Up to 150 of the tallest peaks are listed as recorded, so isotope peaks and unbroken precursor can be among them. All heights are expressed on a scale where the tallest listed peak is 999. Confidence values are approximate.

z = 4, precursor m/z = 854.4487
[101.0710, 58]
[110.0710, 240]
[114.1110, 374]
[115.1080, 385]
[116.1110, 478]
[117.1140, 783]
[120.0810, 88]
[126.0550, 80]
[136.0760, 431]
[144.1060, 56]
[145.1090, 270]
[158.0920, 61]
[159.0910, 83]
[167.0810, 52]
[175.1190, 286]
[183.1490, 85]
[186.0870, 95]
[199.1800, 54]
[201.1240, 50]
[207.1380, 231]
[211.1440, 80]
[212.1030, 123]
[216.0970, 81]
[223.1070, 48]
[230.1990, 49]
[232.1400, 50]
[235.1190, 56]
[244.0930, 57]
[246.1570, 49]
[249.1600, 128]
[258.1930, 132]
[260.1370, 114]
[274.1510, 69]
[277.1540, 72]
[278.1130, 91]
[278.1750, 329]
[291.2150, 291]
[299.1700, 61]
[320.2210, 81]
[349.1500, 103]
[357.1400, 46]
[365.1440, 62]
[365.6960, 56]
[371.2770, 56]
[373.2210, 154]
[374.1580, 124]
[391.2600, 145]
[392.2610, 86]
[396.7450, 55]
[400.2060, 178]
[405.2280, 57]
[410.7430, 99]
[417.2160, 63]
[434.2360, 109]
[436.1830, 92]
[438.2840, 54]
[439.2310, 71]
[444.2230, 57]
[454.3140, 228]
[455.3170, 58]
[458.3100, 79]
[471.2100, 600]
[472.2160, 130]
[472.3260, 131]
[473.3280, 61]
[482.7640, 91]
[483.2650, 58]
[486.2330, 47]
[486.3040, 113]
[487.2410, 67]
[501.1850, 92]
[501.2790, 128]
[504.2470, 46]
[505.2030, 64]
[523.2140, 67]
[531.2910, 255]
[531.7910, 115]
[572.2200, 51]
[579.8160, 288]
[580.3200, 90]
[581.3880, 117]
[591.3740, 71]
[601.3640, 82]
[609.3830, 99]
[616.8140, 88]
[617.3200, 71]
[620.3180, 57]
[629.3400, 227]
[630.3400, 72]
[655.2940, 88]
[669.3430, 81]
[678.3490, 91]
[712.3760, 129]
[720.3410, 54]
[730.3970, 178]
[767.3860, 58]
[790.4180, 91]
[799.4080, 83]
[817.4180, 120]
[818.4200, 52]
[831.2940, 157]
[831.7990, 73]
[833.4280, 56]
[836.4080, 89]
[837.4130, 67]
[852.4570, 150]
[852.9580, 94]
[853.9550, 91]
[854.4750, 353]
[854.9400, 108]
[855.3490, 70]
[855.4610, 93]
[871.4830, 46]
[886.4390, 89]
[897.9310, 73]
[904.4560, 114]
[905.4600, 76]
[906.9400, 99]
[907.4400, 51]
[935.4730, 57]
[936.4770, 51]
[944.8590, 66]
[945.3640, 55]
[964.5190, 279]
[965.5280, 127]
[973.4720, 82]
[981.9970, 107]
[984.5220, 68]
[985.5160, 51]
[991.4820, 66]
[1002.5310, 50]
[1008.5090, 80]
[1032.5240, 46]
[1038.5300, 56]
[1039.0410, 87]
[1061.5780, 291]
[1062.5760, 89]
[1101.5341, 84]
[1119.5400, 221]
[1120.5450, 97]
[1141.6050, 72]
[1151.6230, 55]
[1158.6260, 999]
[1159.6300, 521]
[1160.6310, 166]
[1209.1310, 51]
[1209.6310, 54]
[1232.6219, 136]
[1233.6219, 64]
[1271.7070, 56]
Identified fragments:
y1 +R	175.1190
y5	601.3640
y7 2+ +HE	434.2360
y8 +P	964.5190
y8 2+	482.7640
y9 +P	1061.5780
y9 2+	531.2910
y10 +P	1158.6260
y10 2+	579.8160
y11 +L	1271.7070
b1 +[iTRAQ4plex]-E	274.1510
b3 +LN	501.2790
b4 +Q	629.3400
b6 +TS	817.4180
b7 +S	904.4560
b8 +S	991.4820
b9 +Q	1119.5400
b10 +L	1232.6219
y1-NH3	158.0920
y10-NH3	1141.6050
b5-H2O	712.3760
b6-H2O	799.4080
b7-H2O	886.4390
b8-H2O	973.4720
b9-H2O	1101.5341
a1	246.1570
LP-CO internal	183.1490
NA internal	186.0870
LS internal	201.1240
LP internal	211.1440
SQ internal	216.0970
PH internal	235.1190
LY-CO internal	249.1600
LY internal	277.1540
YN internal	278.1130
NAL internal	299.1700
YNA internal	349.1500
SYN internal	365.1440
SYNA internal	436.1830
imm(Q)	101.0710
imm(H)	110.0710
imm(Y)	136.0760
tag ion	145.1090
reporter	114.1110
reporter	115.1080
reporter	116.1110
reporter	117.1140
y8 2+ isotope	483.2650
y9 2+ isotope	531.7910
y10 2+ isotope	580.3200
b4 isotope	630.3400
b6 isotope	818.4200
b7 isotope	905.4600
y8 isotope	965.5280
y9 isotope	1062.5760
b9 isotope	1120.5450
y10 isotope	1159.6300
y10 2nd isotope	1160.6310
b10 isotope	1233.6219
Assignment: [iTRAQ4plex]-ELNQTSSSQLYLLSSYNALPPPHEALLER
ID confidence: confident, 99%
Modified residues: an iTRAQ 4-plex tag on the N-terminus; Elemental formula: C149[13C]3H240N39[15N]O49; Calculated monoisotopic mass: 3413.7589 Da; Share of listed intensity explained: 53%; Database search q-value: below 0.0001; Organism: Mus musculus

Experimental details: Species: Mus musculus. Sample details: material: sperm; itraq mix: Cmtm4 knockout and wild type. Protein digestion was performed with trypsin. Instrument of acquisition: Q Exactive.